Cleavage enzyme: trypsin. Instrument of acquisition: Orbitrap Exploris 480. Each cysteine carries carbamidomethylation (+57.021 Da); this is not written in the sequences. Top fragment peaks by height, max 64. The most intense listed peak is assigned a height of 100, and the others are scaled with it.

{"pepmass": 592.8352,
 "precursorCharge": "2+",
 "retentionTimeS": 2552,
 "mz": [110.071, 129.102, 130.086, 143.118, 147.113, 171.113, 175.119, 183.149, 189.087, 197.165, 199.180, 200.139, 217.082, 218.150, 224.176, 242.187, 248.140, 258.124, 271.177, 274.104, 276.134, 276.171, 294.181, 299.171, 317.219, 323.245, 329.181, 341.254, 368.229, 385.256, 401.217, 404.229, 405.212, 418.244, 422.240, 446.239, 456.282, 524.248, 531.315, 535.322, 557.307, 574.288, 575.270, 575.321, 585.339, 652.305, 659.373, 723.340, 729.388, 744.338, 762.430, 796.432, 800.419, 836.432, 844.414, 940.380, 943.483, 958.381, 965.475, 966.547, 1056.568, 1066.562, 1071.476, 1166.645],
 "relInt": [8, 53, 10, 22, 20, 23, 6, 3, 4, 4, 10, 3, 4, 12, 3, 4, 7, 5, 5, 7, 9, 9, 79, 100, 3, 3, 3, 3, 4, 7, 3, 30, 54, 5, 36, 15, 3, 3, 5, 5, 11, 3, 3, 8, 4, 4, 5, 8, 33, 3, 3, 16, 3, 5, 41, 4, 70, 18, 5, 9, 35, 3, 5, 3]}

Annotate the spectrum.
  175.12 y1
  224.18 b2-H2O
  242.19 b2
  271.18 y2-NH3
  323.25 b3-H2O
  341.25 b3
  368.23 y3-NH3
  385.26 y3
  456.28 b4
  585.34 y5
  729.39 y7
  800.42 b8
  844.41 y8
  943.48 y9
  1056.57 y10

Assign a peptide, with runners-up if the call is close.
KLVDGSAEPIR
How sure: 99%
Other contenders: none in contention